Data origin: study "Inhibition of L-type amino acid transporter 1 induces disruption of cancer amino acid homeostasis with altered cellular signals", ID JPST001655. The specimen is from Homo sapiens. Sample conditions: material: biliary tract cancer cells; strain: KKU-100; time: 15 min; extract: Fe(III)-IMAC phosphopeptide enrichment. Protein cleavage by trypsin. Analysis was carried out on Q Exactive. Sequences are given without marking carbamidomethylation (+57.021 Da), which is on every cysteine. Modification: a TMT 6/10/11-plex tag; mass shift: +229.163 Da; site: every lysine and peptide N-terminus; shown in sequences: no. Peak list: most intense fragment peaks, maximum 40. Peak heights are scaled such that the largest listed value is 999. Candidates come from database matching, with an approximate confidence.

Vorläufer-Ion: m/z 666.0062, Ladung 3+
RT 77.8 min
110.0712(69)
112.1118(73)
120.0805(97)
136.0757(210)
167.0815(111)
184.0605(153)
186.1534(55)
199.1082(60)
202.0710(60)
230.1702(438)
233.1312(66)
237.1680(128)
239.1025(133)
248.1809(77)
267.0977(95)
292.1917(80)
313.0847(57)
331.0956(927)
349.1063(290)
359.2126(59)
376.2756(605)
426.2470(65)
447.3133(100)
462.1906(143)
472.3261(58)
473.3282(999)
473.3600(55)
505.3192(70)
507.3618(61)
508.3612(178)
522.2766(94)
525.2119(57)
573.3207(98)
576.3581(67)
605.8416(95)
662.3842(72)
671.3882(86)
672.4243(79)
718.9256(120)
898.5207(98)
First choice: EALQLMAT[Phospho]Y[Phospho]LPK [good]
PTMs: phosphorylation on T8 and phosphorylation on Y9 | Theoretical neutral mass: 1994.9959 Da | Protein match: 26S proteasome non-ATPase regulatory subunit 1 (PSMD1, Q99460) | Protein positions: 418-429 | Protein's organism: Homo sapiens
Ions assigned:
  136.0757 Imm-Y
  230.1702 whole tag
  237.1680 y2++
  359.2126 b1
  376.2756 y1
  473.3282 y2
  671.3882 b4